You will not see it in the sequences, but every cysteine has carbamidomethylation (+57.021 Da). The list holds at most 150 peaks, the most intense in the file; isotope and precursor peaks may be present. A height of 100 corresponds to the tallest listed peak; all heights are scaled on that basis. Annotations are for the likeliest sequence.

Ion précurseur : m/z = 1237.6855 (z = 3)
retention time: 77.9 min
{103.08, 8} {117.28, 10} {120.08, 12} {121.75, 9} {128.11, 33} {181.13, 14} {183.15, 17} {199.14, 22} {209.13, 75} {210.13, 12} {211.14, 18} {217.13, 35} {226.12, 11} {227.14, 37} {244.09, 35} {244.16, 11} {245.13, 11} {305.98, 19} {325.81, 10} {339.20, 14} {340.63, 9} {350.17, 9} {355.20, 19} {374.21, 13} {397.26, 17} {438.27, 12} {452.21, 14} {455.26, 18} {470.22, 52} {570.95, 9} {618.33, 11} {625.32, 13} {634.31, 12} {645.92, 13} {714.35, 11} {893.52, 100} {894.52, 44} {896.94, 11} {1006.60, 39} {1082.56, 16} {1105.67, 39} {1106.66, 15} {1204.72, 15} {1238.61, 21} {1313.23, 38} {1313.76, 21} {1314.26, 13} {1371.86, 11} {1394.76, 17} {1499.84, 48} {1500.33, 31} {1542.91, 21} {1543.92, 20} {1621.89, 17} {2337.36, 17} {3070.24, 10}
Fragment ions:
397.26,y3
893.52,y8
1006.60,y9
1105.67,y10
1204.72,y11
1542.91,y14
227.14,b2
355.20,b3
470.22,b4
714.35,b6
209.13,b2-H2O
452.21,b4-H2O
128.11,a1
199.14,a2
183.15,int(PL-CO)
211.14,int(PL)
217.13,int(PF-CO)
244.09,int(QD)
245.13,int(PF)
374.21,int(PLY)
438.27,int(PLQV)
455.26,int(PFPL)
618.33,int(PFPLY)
625.32,int(PGEVLE)
120.08,Imm-F
210.13,b2-H2O 13C
894.52,y8 13C
1106.66,y10 13C
Suggested sequence: (+42.01)-LAQDPFPLYPGEVLEKDITPLQVVLPNTALHLK
Estimated confidence: doubtful

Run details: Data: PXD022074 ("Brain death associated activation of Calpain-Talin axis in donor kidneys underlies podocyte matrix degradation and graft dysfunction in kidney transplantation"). Biological source: Homo sapiens. Peptides were generated by digestion with trypsin. Spectrometer: Q Exactive HF.